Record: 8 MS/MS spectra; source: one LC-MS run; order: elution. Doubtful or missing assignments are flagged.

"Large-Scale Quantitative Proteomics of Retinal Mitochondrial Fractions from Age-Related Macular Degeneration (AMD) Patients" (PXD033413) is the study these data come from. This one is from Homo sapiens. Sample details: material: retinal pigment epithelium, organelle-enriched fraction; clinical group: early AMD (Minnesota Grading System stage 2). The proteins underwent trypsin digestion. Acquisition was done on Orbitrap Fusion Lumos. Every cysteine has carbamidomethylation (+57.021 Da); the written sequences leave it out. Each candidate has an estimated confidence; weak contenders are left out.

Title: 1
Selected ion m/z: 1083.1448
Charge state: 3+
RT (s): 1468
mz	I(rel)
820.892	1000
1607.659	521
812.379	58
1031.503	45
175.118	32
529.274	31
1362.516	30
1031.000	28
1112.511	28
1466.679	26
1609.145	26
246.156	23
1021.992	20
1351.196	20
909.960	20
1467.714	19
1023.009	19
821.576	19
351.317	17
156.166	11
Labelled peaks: y1 +R 175.118; y12²⁺ 820.892; b15 1607.659; y12-NH3²⁺ 812.379
Proposed peptide: QEPTSESSMEDSPTTERLNFDRFDICR, tentative; or CLDSM[+15.9949]CCFPEGEAACASVGRMLERVIGR, doubtful

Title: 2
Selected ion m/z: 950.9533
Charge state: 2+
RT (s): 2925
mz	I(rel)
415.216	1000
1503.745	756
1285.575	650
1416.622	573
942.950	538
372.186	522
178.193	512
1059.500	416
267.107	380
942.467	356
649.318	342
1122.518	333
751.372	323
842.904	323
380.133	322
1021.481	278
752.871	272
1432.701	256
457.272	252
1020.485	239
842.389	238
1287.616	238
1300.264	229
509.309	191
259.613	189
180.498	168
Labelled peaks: y4 649.318; y8 1021.481; y9 +T 1122.518; y10 +Y 1285.575; y11 +M 1416.622; b4 372.186; b10-H2O 1020.485
Proposed peptide: KGADIMYTGTVDCWRK, fairly confident
Monoisotopic mass: 1899.8971 Da; Order taken from the database: K1-D4, G9-D12, C13-K16

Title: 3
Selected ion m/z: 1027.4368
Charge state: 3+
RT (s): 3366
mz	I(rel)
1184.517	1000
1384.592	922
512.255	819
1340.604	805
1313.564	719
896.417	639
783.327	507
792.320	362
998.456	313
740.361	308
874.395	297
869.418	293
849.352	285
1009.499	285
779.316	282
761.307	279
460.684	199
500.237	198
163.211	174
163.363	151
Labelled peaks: y4 512.255; y6 +ID 740.361; y7 +E 869.418; y8 +E 998.456; y10 +GE 1184.517; y11 +E 1313.564; y12 +A 1384.592; b15²⁺ 792.320; b15-H2O²⁺ 783.327
Proposed peptide: EAGHGPGKDEMTDEELAEGEEEIDHAER, fairly confident
Monoisotopic mass: 3079.2949 Da; Order taken from the database: E1-E15, G19-E20, I23-D24, H25-R28

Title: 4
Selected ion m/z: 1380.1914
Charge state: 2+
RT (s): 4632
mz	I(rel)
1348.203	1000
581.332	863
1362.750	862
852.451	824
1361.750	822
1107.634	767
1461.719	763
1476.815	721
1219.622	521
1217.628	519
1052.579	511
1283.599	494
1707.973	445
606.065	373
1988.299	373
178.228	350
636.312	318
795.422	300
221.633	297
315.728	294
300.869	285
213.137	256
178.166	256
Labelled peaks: y11 1283.599; b10 1107.634; b13 +PGT 1362.750; b14 +N 1476.815; prec-CH4SO²⁺ 1348.203
Proposed peptide: RKPADLQNLAPGTNPPFM[+15.9949]TFDGEVK, tentative

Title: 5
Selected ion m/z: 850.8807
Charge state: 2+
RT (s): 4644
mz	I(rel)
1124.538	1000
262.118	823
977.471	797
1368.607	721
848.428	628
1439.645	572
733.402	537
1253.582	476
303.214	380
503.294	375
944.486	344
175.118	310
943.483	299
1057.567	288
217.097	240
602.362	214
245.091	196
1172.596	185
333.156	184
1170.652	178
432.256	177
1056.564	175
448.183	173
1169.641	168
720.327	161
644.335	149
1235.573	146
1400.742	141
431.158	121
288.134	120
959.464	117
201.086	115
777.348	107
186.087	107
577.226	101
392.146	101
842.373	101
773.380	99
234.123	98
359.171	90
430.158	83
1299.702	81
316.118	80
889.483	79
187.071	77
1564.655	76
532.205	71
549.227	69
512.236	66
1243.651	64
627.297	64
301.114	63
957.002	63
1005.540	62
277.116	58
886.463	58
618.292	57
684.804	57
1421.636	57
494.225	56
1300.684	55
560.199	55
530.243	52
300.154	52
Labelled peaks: y1 +R 175.118; y2 +K 303.214; y3 +E 432.256; y4 +A 503.294; y5 +V 602.362; y6 +M 733.402; y7 +D 848.428; y8 +E 977.471; y9 +F 1124.538; y10 +E 1253.582; y10²⁺ 627.297; y11 +D 1368.607; y11²⁺ 684.804; y12 +A 1439.645; y12²⁺ 720.327; y13²⁺ +N 777.348; b2 +FN 262.118; b3 +A 333.156; b4 +D 448.183; b5 +E 577.226; y8-H2O 959.464; y10-H2O 1235.573; y10-H2O²⁺ 618.292; y12-H2O 1421.636; b2-NH3 245.091; b4-NH3 431.158; b5-NH3 560.199; a2 234.123; a5 549.227; prec-NH3²⁺ 842.373; internal NA 186.087; internal AD 187.071; internal AE 201.086; internal EF 277.116; internal VAE 300.154; internal NAD 301.114; internal DEF 392.146; internal NADE 430.158
Proposed peptide: FNADEFEDMVAEKR, confident
Monoisotopic mass: 1699.7512 Da; Order taken from the database: none

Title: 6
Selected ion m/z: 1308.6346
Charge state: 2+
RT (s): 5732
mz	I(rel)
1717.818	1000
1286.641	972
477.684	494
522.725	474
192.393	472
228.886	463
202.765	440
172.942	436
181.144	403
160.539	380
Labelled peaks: y11 1286.641; y15 1717.818
Proposed peptide: GVTQEVDGLSQTDGTLTYFDKVDK, tentative

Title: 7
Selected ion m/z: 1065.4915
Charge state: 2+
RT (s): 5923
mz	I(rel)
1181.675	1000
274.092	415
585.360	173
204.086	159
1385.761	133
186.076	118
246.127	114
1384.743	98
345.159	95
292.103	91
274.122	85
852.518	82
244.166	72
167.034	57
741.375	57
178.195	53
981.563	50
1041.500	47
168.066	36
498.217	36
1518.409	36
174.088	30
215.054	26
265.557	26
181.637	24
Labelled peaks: y2 +PK 244.166; y7 741.375; y9 +WN 1041.500; b2 +CI 274.122; b3 +A 345.159; a2 246.127
Proposed peptide: CIAVGESDGSIWNPDGIDPK, fairly confident
Monoisotopic mass: 2128.9735 Da; Order taken from the database: C1-I2, V4-I11, W12-N13, P14-D18, P19-K20

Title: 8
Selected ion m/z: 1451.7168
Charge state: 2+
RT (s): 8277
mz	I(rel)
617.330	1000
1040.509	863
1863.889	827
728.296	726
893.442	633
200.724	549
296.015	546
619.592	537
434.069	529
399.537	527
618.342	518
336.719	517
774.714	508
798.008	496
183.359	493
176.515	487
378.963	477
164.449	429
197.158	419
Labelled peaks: y5 617.330; b9 893.442; b10 +F 1040.509
Proposed peptide: GETHQGIGLFPSNFVTADLTAEPEMIK, tentative